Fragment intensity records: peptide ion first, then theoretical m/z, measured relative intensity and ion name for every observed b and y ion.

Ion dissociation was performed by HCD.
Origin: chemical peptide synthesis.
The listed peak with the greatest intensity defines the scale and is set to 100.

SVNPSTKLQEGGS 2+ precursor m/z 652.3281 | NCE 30
106.050 <15.5> = y1; 163.071 <11.3> = y2; 187.108 <53.5> = b2; 220.093 <5.6> = y3; 301.151 <40.8> = b3
349.135 <8.5> = y4; 398.203 <2.8> = b4; 414.235 <7.0> = b8++; 477.194 <4.2> = y5; 502.256 <49.3> = y10++
559.278 <29.6> = y11++; 590.278 <4.2> = y6; 718.373 <9.9> = y7; 819.421 <14.1> = y8; 906.453 <16.9> = y9
955.521 <7.0> = b9; 1003.505 <100.0> = y10; 1084.563 <5.6> = b10; 1117.548 <18.3> = y11

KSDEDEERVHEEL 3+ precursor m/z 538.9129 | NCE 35
132.102 <70.2> = y1; 216.134 <8.3> = b2; 261.145 <8.3> = y2; 331.161 <9.5> = b3; 390.187 <8.3> = y3
391.711 <3.6> = y6++; 456.233 <19.1> = y7++; 460.204 <3.6> = b4; 495.212 <81.0> = b8++; 520.754 <15.5> = y8++
527.246 <39.3> = y4; 544.746 <17.9> = b9++; 575.231 <14.3> = b5; 578.267 <8.3> = y9++; 613.276 <100.0> = b10++
626.314 <2.4> = y5; 642.789 <16.7> = y10++; 677.797 <50.0> = b11++; 700.302 <19.1> = y11++; 704.273 <6.0> = b6
742.318 <26.2> = b12++; 743.818 <79.8> = y12++; 782.416 <6.0> = y6; 833.316 <2.4> = b7; 911.458 <6.0> = y7
989.417 <1.2> = b8; 1040.501 <4.8> = y8; 1088.485 <2.4> = b9; 1155.528 <3.6> = y9

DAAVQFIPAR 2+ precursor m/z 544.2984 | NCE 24
175.119 <9.0> = y1; 187.071 <18.0> = b2; 246.156 <1.0> = y2; 258.108 <74.0> = b3; 343.209 <57.0> = y3
357.177 <42.0> = b4; 366.214 <13.0> = y6++; 415.748 <26.0> = y7++; 451.266 <9.0> = y8++; 456.293 <25.0> = y4
485.235 <13.0> = b5; 603.361 <64.0> = y5; 632.304 <13.0> = b6; 731.420 <100.0> = y6; 745.388 <17.0> = b7
830.488 <20.0> = y7; 901.525 <6.0> = y8

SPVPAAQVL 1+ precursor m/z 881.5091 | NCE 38
132.102 <25.0> = y1; 185.092 <100.0> = b2; 231.170 <17.0> = y2; 284.160 <65.0> = b3; 359.229 <6.0> = y3
381.213 <26.0> = b4; 430.266 <2.0> = y4; 452.250 <15.0> = b5; 523.287 <16.0> = b6; 598.356 <26.0> = y6
651.346 <12.0> = b7; 750.414 <3.0> = b8

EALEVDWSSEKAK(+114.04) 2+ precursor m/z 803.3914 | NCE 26
201.087 <20.0> = b2; 261.156 <20.0> = y1; 314.171 <17.0> = b3; 332.193 <15.0> = y2; 443.214 <34.0> = b4
460.288 <13.0> = y3; 542.282 <17.0> = b5; 582.288 <3.0> = y9++; 589.330 <7.0> = y4; 637.799 <3.0> = b11++
646.810 <7.0> = y10++; 657.309 <15.0> = b6; 676.362 <29.0> = y5; 703.352 <19.0> = y11++; 738.870 <4.0> = y12++
763.394 <59.0> = y6; 843.388 <9.0> = b7; 930.420 <5.0> = b8; 949.474 <49.0> = y7; 1064.501 <100.0> = y8
1146.495 <2.0> = b10; 1163.569 <49.0> = y9; 1274.590 <5.0> = b11; 1292.612 <23.0> = y10; 1345.627 <12.0> = b12
1405.696 <4.0> = y11

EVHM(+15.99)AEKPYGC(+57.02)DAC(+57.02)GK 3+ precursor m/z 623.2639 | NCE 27
147.113 <9.3> = y1; 204.134 <16.3> = y2; 229.118 <7.0> = b2; 364.165 <7.0> = y3; 366.177 <44.2> = b3
421.197 <4.7> = b7++; 435.202 <25.6> = y4; 469.724 <2.3> = b8++; 513.213 <14.0> = b4; 514.202 <100.0> = y9++
550.229 <9.3> = y5; 551.255 <9.3> = b9++; 578.250 <18.6> = y10++; 584.250 <11.6> = b5; 642.771 <11.6> = y11++
678.290 <51.2> = y12++; 710.260 <9.3> = y6; 713.292 <20.9> = b6; 717.295 <11.6> = b12++; 751.807 <86.1> = y13++
752.813 <39.6> = b13++; 767.281 <48.8> = y7; 820.337 <41.9> = y14++; 832.829 <4.7> = b14++; 841.387 <11.6> = b7
861.339 <4.7> = b15++; 930.344 <20.9> = y8; 1027.397 <44.2> = y9